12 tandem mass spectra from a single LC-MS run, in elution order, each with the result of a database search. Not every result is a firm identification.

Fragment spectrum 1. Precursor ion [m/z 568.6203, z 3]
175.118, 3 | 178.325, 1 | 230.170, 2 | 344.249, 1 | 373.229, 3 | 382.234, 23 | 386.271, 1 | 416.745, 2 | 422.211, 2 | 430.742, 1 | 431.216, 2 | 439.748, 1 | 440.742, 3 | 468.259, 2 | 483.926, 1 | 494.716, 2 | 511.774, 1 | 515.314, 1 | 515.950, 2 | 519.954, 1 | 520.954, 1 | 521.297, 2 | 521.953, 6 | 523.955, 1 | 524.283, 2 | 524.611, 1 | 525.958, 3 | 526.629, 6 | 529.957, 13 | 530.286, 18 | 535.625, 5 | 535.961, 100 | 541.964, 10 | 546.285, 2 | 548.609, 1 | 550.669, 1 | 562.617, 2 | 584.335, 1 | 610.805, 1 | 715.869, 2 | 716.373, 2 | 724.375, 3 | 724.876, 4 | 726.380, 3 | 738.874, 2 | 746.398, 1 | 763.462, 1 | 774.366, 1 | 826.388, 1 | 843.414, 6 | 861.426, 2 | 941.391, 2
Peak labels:
- y1+ +R, 175.118
- y5+, 763.462
- y5++, 382.234
- y6++ +D, 439.748
- y7++ +G, 468.259
- y8++ +S, 511.774
- b1+ +(tmt)-R, 386.271
- b2+ +E, 515.314
- b6+, 941.391
- y5-H2O++, 373.229
- y6-H2O++, 430.742
- y9-H3PO4++, 546.285
- y10-H3PO4++, 610.805
- b3-H3PO4+, 584.335
- b6-H3PO4+, 843.414
- b6-H3PO4++, 422.211
- prec-H3PO4+++, 535.961
- prec-H2O+++, 562.617
- whole tag, 230.170
Call: (tmt)-RES(ph)SGDSK(tmt)GSR
Estimated confidence: fairly confident
Other contenders: (tmt)-RESS(ph)GDSK(tmt)GSR [doubtful]
These differ only in where the modification sits.
Theoretical neutral mass: 1702.8405 Da
Error: -0.9 ppm
Backbone bonds with an ion: 7 of 10
From protein: Echinoderm microtubule-associated protein-like 1 (Eml1, Q05BC3)
Protein positions: 144-154
Taxon: Mus musculus

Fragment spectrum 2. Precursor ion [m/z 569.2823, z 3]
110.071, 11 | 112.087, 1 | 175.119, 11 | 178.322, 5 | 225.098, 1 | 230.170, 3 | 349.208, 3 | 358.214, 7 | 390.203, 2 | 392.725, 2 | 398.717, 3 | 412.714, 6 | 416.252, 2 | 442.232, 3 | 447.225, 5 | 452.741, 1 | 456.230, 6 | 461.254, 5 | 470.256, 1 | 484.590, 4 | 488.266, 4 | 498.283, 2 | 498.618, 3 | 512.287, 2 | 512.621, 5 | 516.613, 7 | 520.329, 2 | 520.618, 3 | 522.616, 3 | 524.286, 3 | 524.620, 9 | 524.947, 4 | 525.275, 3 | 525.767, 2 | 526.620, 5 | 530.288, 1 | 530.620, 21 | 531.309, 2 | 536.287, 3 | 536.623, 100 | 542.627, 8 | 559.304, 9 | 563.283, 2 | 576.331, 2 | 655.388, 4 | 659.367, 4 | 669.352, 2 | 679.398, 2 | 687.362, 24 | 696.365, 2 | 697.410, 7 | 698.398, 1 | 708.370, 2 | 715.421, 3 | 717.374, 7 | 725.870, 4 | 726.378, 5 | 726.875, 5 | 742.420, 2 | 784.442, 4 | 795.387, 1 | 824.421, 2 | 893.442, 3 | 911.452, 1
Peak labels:
- y1+ +R, 175.119
- y6+, 715.421
- y6++, 358.214
- b3+ +(tmt)-GNS, 488.266
- b4+ +A, 559.304
- b5+ +Q, 687.362
- b6+ +H, 824.421
- b6++, 412.714
- y6-H2O+, 697.410
- y6-NH3+, 698.398
- y6-H2O++, 349.208
- y7-H3PO4+, 784.442
- y7-H3PO4++, 392.725
- y8-H3PO4++, 461.254
- b3-H2O+, 470.256
- b5-H2O+, 669.352
- b7-H3PO4+, 893.442
- b7-H3PO4++, 447.225
- b12-H3PO4++, 717.374
- a4+, 531.309
- a5+, 659.367
- prec-H3PO4+++, 536.623
- prec-H2O+++, 563.283
- imm H, 110.071
- imm R-NH3, 112.087
- whole tag, 230.170
Call: (tmt)-GNSAQHS(ph)PSSLRR
Estimated confidence: tentative
Other contenders: (tmt)-GNSAQHSPSS(ph)LRR [doubtful]; (tmt)-GNSAQHSPS(ph)SLRR [doubtful]
These differ only in where the modification sits.
From protein: Endonuclease/exonuclease/phosphatase family domain-containing protein 1 (Eepd1, Q3TGW2)
Protein positions: 104-116
Taxon: Mus musculus

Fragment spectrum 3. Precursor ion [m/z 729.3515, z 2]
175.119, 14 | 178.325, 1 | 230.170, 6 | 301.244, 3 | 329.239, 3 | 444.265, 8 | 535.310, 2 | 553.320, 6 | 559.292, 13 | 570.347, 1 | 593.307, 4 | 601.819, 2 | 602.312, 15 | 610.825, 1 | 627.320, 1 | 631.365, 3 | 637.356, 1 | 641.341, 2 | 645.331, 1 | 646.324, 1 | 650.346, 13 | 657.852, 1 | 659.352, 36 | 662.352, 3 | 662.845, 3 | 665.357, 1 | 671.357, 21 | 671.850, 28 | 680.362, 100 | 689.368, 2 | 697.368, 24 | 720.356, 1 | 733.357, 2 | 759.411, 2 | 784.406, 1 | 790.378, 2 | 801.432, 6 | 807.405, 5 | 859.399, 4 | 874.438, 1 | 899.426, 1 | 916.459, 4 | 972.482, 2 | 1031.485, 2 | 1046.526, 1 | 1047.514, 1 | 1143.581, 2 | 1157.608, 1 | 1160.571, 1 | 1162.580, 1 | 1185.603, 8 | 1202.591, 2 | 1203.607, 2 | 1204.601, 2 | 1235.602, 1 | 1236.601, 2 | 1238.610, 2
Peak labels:
- y1+ +R, 175.119
- b1+ +(tmt)-V, 329.239
- b2+ +D, 444.265
- b3+ +D, 559.292
- b4+ +S, 646.324
- b5+ +S, 733.357
- b6+ +G, 790.378
- y5-H3PO4+, 570.347
- y8-H3PO4+, 801.432
- y9-H3PO4+, 916.459
- y10-H3PO4+, 1031.485
- b7-H3PO4+, 859.399
- b8-H3PO4+, 972.482
- b10-H3PO4+, 1185.603
- b10-H3PO4++, 593.307
- a1+, 301.244
- prec-H3PO4++, 680.362
- whole tag, 230.170
Call: (tmt)-VDDSSGS(ph)IGRR
Estimated confidence: confident
Theoretical neutral mass: 1456.6874 Da
Error: +0.7 ppm
Backbone bonds with an ion: 7 of 10
From protein: Glycine--tRNA ligase (Gars1, Q9CZD3)
Protein positions: 637-647
Taxon: Mus musculus

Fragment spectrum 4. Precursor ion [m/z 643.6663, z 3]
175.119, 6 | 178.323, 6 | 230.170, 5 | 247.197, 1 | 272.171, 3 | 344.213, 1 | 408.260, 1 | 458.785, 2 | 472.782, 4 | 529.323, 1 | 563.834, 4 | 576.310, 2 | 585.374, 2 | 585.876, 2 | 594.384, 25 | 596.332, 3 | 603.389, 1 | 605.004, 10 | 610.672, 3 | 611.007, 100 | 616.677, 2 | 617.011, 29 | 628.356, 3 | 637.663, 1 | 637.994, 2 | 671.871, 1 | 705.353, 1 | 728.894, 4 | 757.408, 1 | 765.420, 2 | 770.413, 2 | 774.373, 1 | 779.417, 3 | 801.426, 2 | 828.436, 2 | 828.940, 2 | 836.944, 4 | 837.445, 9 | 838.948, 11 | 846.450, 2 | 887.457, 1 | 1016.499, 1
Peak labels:
- y1+ +R, 175.119
- y5+, 576.310
- y6+ +E, 705.353
- b1+ +(tmt)-N, 344.213
- b3++ +NK(tmt), 408.260
- b4++ +E, 472.782
- b5++ +L, 529.323
- y7-H3PO4+, 774.373
- y8-H3PO4+, 887.457
- y9-H3PO4+, 1016.499
- b6-H3PO4++, 563.834
- b7-H3PO4++, 628.356
- b8-H3PO4++, 671.871
- b9-H3PO4++, 728.894
- b10-H3PO4++, 779.417
- prec-H3PO4+++, 611.007
- prec-H2O+++, 637.663
- prec-NH3+++, 637.994
- whole tag, 230.170
Call: (tmt)-NNK(tmt)ELS(ph)ESNTVR
Estimated confidence: confident
Theoretical neutral mass: 1927.9770 Da
Error: +0.0 ppm
Backbone bonds with an ion: 7 of 11
From protein: Titin (Ttn, A2ASS6)
Protein positions: 4662-4673
Taxon: Mus musculus

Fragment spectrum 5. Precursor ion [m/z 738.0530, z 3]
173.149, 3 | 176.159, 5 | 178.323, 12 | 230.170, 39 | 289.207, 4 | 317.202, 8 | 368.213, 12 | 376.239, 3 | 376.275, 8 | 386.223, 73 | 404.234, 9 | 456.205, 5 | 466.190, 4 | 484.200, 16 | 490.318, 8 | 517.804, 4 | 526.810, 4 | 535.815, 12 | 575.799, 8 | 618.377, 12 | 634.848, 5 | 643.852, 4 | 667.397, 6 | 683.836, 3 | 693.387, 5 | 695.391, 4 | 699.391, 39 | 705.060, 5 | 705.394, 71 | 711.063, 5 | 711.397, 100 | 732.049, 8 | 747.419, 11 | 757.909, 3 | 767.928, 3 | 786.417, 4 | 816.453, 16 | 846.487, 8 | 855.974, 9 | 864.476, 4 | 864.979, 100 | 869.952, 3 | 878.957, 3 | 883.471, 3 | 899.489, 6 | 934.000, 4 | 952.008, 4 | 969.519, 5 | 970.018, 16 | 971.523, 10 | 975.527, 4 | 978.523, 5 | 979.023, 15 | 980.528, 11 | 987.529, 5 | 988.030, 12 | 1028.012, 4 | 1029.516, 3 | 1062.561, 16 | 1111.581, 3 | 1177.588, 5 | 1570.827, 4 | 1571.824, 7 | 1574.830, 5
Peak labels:
- y1+ +K(tmt), 376.275
- y2+ +N, 490.318
- y3+ +Q, 618.377
- y4+ +E, 747.419
- y5+ +V, 846.487
- y6+ +E, 975.527
- y7+ +S, 1062.561
- y8+ +D, 1177.588
- y9++ +K(tmt), 767.928
- y10++ +P, 816.453
- y11++ +P, 864.979
- b1+ +(tmt)-S, 317.202
- b2+ +S(ph), 484.200
- b6++, 575.799
- b8++ +SE, 683.836
- y11-H2O++, 855.974
- y12-H3PO4++, 899.489
- b2-H3PO4+, 386.223
- b2-H2O+, 466.190
- b6-H3PO4++, 526.810
- b8-H3PO4++, 634.848
- b12-H3PO4++, 869.952
- a1+, 289.207
- a2+, 456.205
- prec-H3PO4+++, 705.394
- prec-H2O+++, 732.049
- int. PPK(tmt)D, 667.397
- int. PK(tmt)DSE, 786.417
- int. PPK(tmt)DSE, 883.471
- whole tag, 230.170
Call: (tmt)-SS(ph)PPK(tmt)DSEVEQNK(tmt)
Estimated confidence: confident
Theoretical neutral mass: 2211.1393 Da
Error: -1.0 ppm
Backbone bonds with an ion: 12 of 12
From protein: Dystrobrevin alpha (Dtna, Q9D2N4)
Protein positions: 362-374
Taxon: Mus musculus

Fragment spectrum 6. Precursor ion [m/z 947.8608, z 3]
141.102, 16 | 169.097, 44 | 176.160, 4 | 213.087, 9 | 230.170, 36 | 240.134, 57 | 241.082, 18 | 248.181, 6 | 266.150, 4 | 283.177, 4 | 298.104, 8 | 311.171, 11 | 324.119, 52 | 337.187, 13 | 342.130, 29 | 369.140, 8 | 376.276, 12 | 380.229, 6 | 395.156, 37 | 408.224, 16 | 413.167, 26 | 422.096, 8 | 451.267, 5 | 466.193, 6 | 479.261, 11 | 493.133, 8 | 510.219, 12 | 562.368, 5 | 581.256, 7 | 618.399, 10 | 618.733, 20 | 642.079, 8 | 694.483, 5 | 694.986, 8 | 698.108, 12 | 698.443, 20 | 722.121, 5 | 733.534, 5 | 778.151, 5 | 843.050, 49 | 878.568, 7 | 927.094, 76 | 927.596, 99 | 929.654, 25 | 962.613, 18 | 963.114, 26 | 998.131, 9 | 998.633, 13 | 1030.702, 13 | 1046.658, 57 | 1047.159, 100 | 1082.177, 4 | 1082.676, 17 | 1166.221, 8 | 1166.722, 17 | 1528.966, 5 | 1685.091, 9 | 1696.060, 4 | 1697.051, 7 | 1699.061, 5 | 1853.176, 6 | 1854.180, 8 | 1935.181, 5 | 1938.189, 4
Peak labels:
- y1+ +K(tmt), 376.276
- y2+ +K(tmt), 733.534
- y4+ +PV, 929.654
- y5+ +T, 1030.702
- y6++ +K(tmt), 694.483
- y9+ +PAE, 1685.091
- y9++, 843.050
- y10++ +A, 878.568
- y11+ +P, 1853.176
- y11++, 927.094
- y12++ +A, 962.613
- y13++ +A, 998.131
- y14++ +P, 1046.658
- y15++ +A, 1082.177
- y17++ +PA, 1166.221
- b2-H3PO4+, 241.082
- b3-H3PO4+, 342.130
- b3-H2O+, 422.096
- b4-H3PO4+, 413.167
- b4-H2O+, 493.133
- b5-H3PO4+, 510.219
- b6-H3PO4+, 581.256
- int. APA, 240.134
- int. PAP, 266.150
- int. APAA, 311.171
- int. PAAP, 337.187
- int. PAAPA, 408.224
- int. PAAPAA, 479.261
- whole tag, 230.170
- y6++ iso1, 694.986
- y11++ iso1, 927.596
- y12++ iso1, 963.114
- y13++ iso1, 998.633
- y14++ iso1, 1047.159
- y17++ iso1, 1166.722
- y11+ iso1, 1854.180
Call: (ac)-S(ph)ETAPAAPAAPAPAEK(tmt)TPVK(tmt)K(tmt)
Estimated confidence: fairly confident
Theoretical neutral mass: 2840.5657 Da
Error: -1.8 ppm
Backbone bonds with an ion: 13 of 20
From protein: Histone H1.4 (H1-4, P43274)
Protein positions: 2-22
Taxon: Mus musculus

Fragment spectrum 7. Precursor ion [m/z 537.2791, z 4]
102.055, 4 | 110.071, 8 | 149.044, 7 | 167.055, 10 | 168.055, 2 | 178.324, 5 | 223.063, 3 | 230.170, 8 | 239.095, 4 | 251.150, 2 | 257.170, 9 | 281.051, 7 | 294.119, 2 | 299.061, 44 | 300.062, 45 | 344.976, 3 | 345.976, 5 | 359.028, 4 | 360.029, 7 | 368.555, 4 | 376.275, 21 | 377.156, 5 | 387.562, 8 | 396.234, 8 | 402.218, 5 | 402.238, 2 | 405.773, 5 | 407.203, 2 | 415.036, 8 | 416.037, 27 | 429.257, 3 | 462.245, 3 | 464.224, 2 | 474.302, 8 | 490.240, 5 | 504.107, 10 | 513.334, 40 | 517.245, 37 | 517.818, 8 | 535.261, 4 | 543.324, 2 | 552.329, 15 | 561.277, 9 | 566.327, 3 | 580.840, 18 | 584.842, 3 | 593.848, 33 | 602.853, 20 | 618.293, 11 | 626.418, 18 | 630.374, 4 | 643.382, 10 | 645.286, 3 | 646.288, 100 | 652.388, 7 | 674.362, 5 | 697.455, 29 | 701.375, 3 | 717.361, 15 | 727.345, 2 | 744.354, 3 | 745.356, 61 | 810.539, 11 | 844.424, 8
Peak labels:
- y1+ +K(tmt), 376.275
- y2+ +H, 513.334
- y2++, 257.170
- y3+ +I, 626.418
- y4+ +A, 697.455
- y5+ +L, 810.539
- y5++, 405.773
- y6++ +H, 474.302
- y7++ +S, 517.818
- y10++ +VTS(ph), 701.375
- b2+ +(tmt)-GD, 402.218
- b3+ +D, 517.245
- b4+ +E, 646.288
- b5+ +V, 745.356
- b6+ +V, 844.424
- y8-H3PO4++, 552.329
- y9-H3PO4++, 602.853
- y10-H3PO4++, 652.388
- b5-H2O+, 727.345
- a4+, 618.293
- a5+, 717.361
- int. HL, 251.150
- imm E, 102.055
- imm H, 110.071
- whole tag, 230.170
Call: (tmt)-GDDEVVTS(ph)SHLAIHK(tmt)
Estimated confidence: leaning
Other contenders: (tmt)-GDDEVVTSS(ph)HLAIHK(tmt) [doubtful]; (tmt)-GDDEVVT(ph)SSHLAIHK(tmt) [doubtful]
These differ only in where the modification sits.
From protein: Titin (Ttn, A2ASS6)
Protein positions: 20724-20738
Taxon: Mus musculus

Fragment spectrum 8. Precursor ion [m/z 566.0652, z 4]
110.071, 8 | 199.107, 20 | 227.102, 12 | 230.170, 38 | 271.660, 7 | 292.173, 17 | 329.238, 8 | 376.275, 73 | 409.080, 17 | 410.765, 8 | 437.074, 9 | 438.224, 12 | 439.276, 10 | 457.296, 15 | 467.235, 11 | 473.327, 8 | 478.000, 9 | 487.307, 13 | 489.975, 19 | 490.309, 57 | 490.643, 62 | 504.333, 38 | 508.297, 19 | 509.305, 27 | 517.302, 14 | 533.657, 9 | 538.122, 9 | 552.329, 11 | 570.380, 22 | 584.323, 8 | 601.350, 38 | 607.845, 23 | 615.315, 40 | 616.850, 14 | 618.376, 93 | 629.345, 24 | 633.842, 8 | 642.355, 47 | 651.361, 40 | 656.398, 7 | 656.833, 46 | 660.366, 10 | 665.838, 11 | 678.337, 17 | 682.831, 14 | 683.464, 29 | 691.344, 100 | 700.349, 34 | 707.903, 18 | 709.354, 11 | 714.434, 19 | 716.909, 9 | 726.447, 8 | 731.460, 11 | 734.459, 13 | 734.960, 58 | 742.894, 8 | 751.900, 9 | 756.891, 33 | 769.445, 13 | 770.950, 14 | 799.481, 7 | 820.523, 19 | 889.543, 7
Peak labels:
- y1+ +K(tmt), 376.275
- y2+ +Q, 504.333
- y3+ +N, 618.376
- y4+ +I, 731.460
- b1+ +(tmt)-V, 329.238
- b2+ +Q, 457.296
- b3+ +L, 570.380
- b4+ +L, 683.464
- b5+ +H, 820.523
- b5++, 410.765
- b8++ +S(ph)QN, 615.315
- b9++ +T, 665.838
- b10++ +S, 709.354
- y2-NH3+, 487.307
- y3-NH3+, 601.350
- y4-NH3+, 714.434
- y7-NH3++, 508.297
- b6-H3PO4+, 889.543
- b7-H3PO4++, 509.305
- b9-H3PO4++, 616.850
- b9-H2O++, 656.833
- b10-H3PO4++, 660.366
- b10-H2O++, 700.349
- b11-H3PO4++, 716.909
- b11-H2O++, 756.891
- imm H, 110.071
- whole tag, 230.170
Call: (tmt)-VQLLHS(ph)QNTSLINQK(tmt)
Estimated confidence: confident
Theoretical neutral mass: 2260.2346 Da
Error: -1.3 ppm
Backbone bonds with an ion: 12 of 14

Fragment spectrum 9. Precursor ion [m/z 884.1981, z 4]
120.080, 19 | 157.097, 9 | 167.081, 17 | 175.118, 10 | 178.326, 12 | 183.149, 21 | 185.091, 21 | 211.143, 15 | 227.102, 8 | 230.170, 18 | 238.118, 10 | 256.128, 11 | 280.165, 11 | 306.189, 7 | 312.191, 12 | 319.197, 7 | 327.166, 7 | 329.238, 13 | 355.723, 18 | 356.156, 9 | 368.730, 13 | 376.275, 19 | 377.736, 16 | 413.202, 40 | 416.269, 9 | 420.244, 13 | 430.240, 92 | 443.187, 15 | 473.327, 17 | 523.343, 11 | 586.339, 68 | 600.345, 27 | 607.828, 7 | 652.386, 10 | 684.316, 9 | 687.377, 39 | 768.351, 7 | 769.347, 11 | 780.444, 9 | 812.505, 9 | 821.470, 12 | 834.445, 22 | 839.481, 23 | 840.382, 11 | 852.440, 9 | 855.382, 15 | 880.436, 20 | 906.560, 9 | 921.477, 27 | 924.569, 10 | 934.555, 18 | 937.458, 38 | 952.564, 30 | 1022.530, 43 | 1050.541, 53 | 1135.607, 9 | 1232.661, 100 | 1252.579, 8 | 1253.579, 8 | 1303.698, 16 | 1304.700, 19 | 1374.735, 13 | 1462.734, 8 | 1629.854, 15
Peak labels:
- y1+ +R, 175.118
- y4+ +PGT, 430.240
- y6+ +GI, 600.345
- y7+ +S, 687.377
- y8+ +F, 834.445
- y9+ +S, 921.477
- y10+ +T, 1022.530
- y11+ +L, 1135.607
- y12+ +P, 1232.661
- y13+ +A, 1303.698
- y14+ +A, 1374.735
- y17+ +PSA, 1629.854
- b1+ +(tmt)-V, 329.238
- b2+ +S, 416.269
- b4+ +TS(ph), 684.316
- b6+ +PV, 880.436
- b7+ +G, 937.458
- b8+ +L, 1050.541
- b12+, 1462.734
- y12-H2O++, 607.828
- b4-H3PO4+, 586.339
- b7-H3PO4+, 839.481
- b8-H3PO4+, 952.564
- a6+, 852.440
- int. VG, 157.097
- int. PS-H2O, 167.081
- int. LP-CO, 183.149
- int. PS, 185.091
- int. LP, 211.143
- int. PSA-H2O, 238.118
- int. PSA, 256.128
- int. PLT, 312.191
- int. PSAA, 327.166
- int. PSGN, 356.156
- int. PSID, 413.202
- int. PSGNS, 443.187
- imm F, 120.080
- whole tag, 230.170
- y13+ iso1, 1304.700
Call: (tmt)-VSTS(ph)PVGLPSIDPSGNSPSAAAPLTSFSGIPGTR
Estimated confidence: leaning
Other contenders: (tmt)-VST(ph)SPVGLPSIDPSGNSPSAAAPLTSFSGIPGTR [doubtful]
These differ only in where the modification sits.

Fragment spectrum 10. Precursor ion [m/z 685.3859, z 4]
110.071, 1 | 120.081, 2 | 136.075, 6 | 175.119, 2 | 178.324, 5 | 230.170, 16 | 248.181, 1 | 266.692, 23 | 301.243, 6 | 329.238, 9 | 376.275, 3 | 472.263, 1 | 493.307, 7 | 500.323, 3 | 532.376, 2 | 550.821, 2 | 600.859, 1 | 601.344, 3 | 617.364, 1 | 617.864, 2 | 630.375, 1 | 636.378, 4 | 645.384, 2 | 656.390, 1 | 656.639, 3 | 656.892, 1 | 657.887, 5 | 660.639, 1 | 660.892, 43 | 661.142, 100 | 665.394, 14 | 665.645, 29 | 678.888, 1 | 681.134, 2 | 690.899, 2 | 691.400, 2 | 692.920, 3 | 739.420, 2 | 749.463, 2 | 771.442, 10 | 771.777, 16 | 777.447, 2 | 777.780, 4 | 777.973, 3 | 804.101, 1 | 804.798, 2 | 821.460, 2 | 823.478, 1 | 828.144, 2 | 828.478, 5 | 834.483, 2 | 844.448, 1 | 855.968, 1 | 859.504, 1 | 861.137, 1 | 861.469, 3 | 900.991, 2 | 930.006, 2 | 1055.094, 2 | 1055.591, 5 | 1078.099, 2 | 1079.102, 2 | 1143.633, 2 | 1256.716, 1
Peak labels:
- y1+ +R, 175.119
- y2+ +K(tmt), 532.376
- y2++, 266.692
- y7+, 1143.633
- y8+ +I, 1256.716
- y13++, 821.460
- y17+++, 804.101
- b1+ +(tmt)-V, 329.238
- y3-NH3+, 630.375
- y14-H3PO4++, 855.968
- b5-H3PO4++, 500.323
- b8-H3PO4++, 600.859
- b9-H3PO4++, 636.378
- b10-H3PO4++, 692.920
- b11-H3PO4++, 749.463
- b12-H3PO4++, 777.973
- b13-H3PO4++, 859.504
- b16-H3PO4++, 1055.094
- a1+, 301.243
- prec-H3PO4++++, 660.892
- prec-NH3++++, 681.134
- imm F, 120.081
- imm Y, 136.075
- whole tag, 230.170
- prec-H3PO4++++ iso1, 661.142
- b16-H3PO4++ iso1, 1055.591
Call: (tmt)-VPK(tmt)FS(ph)GGSAIIGYYLDK(tmt)R
Estimated confidence: fairly confident
Theoretical neutral mass: 2737.5177 Da
Error: -1.2 ppm
Backbone bonds with an ion: 6 of 17
From protein: Myomesin 2 (Myom2, Q14BI5)
Protein positions: 733-750
Taxon: Mus musculus

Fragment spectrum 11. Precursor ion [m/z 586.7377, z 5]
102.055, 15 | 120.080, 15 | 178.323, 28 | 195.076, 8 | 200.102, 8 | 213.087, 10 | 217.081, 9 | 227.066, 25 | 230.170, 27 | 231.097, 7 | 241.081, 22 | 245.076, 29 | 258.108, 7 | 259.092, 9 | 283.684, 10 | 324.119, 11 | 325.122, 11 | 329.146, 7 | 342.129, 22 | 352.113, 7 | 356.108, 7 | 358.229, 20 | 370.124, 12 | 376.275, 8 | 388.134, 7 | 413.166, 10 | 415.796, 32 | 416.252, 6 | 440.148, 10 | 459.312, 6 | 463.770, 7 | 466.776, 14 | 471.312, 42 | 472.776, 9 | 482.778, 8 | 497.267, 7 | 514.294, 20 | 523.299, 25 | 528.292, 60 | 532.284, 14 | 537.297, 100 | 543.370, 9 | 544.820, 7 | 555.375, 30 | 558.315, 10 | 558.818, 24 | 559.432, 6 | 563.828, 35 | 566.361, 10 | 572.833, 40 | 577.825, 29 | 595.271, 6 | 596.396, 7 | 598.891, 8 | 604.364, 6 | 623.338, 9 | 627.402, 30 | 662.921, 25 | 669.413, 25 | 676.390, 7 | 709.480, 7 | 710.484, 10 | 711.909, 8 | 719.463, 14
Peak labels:
- y1+ +K(tmt), 376.275
- y3++ +PK(tmt), 415.796
- y6++ +PLS(ph), 604.364
- y8++ +GS, 676.390
- y9++ +A, 711.909
- b1+ +(tmt)-Q, 358.229
- b2+ +I, 471.312
- b4+ +PT, 669.413
- y6-H3PO4++, 555.375
- y7-H3PO4++, 598.891
- y8-H3PO4++, 627.402
- y9-H3PO4++, 662.921
- y10-H3PO4++, 719.463
- int. PED-H2O, 324.119
- int. PED, 342.129
- int. PEDA, 413.166
- imm E, 102.055
- whole tag, 230.170
Call: (tmt)-QIPTPEDAVTILAGSPLS(ph)PK(tmt)K(tmt)
Estimated confidence: fairly confident
Other contenders: (tmt)-QIPTPEDAVTILAGS(ph)PLSPK(tmt)K(tmt) [doubtful]
These differ only in where the modification sits.
Theoretical neutral mass: 2928.6546 Da
Error: -0.8 ppm
Backbone bonds with an ion: 8 of 20
From protein: Nascent polypeptide-associated complex subunit alpha, muscle-specific form (Naca, P70670)
Protein positions: 1160-1180
Taxon: Mus musculus

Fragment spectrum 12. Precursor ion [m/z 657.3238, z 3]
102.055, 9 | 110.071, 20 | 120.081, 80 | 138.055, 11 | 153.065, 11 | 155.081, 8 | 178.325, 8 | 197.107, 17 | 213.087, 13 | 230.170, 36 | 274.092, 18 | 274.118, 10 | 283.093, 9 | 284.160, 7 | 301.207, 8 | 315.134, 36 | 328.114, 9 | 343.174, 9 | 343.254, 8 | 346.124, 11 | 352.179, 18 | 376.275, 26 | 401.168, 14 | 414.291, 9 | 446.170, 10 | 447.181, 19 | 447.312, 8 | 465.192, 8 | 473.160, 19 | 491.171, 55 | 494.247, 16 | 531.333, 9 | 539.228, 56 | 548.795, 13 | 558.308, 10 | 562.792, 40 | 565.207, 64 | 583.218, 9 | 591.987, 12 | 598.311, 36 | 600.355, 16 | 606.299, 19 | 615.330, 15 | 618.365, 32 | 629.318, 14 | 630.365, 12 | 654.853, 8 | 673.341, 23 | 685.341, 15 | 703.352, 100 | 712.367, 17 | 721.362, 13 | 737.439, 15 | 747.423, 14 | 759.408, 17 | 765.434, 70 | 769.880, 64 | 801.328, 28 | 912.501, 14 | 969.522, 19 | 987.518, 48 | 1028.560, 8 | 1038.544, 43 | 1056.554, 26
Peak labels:
- y7+, 801.328
- y7++, 401.168
- b3+ +(tmt)-TLS, 531.333
- b4+ +S, 618.365
- b5+ +F, 765.434
- b6+ +F, 912.501
- b7+ +G, 969.522
- b8+ +S, 1056.554
- y6-H3PO4+, 606.299
- y7-H3PO4+, 703.352
- y7-H3PO4++, 352.179
- b4-H2O+, 600.355
- b5-H2O+, 747.423
- b8-H2O+, 1038.544
- a5+, 737.439
- a8+, 1028.560
- imm F, 120.081
- whole tag, 230.170
Call: (tmt)-TLSSFFGSLPGFS(ph)SAR
Estimated confidence: tentative
Other contenders: (tmt)-TLSSFFGSLPGFSS(ph)AR [tentative]
These differ only in where the modification sits.
From protein: Perilipin-4 (Plin4, O88492)
Protein positions: 18-33
Taxon: Mus musculus

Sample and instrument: The analysed material came from Mus musculus. Experimental condition: strain: C57BL/6J; material: quadriceps muscle; extract: TiO2 phosphopeptide enrichment (acetyl-lysine flow-through); sex: female; mixed groups: young, aged, aged + Corylin, pooled reference. The protein sample was treated with trypsin for digestion. The peptides were measured on Orbitrap Fusion Lumos.